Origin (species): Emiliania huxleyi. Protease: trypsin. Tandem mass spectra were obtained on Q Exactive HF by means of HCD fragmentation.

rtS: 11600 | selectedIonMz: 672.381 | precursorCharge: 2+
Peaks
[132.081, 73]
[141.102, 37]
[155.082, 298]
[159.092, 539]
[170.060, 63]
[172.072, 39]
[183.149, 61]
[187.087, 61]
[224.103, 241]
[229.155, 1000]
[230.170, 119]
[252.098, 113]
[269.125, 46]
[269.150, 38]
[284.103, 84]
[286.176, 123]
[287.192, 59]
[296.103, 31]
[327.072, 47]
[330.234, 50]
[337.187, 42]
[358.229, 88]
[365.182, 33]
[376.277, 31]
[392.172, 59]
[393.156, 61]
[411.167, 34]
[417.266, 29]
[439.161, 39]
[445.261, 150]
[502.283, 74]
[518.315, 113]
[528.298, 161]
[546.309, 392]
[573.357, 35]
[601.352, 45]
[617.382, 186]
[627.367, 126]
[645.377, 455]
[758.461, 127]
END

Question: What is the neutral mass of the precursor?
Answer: Subtract 1.00728 from the m/z and multiply the result by 2: 1342.747 Da.

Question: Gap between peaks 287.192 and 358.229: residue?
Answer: The two peaks differ by 71.037; this matches alanine (A), residue mass 71.037.

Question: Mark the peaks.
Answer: [(229.155, "y2"), (159.092, "imm(W)"), (645.377, "b5"), (546.309, "b4"), (155.082, "int GP"), (617.382, "a5"), (528.298, "b4-H2O"), (445.261, "b3"), (758.461, "b6"), (627.367, "b5-H2O"), (286.176, "y3"), (230.170, "cleaved tag"), (518.315, "a4"), (358.229, "b2"), (287.192, "b1"), (330.234, "a2"), (269.125, "int NGP"), (172.072, "int NG"), (417.266, "a3")]

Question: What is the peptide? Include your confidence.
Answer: (tmt)-GASTVIWNGPL
Est. probability: 0.99

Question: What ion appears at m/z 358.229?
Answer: m/z 358.229 is b2: the first 2 residues (GA), charge 1+.

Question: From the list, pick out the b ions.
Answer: b1, b2, b3, b4, b5 and b6.

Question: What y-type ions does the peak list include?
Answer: y2 and y3.

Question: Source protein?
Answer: Phosphoglycerate kinase (EMIHUDRAFT_442739, R1F8J4), residues 334 to 344; number of other genes with the same peptide: 1.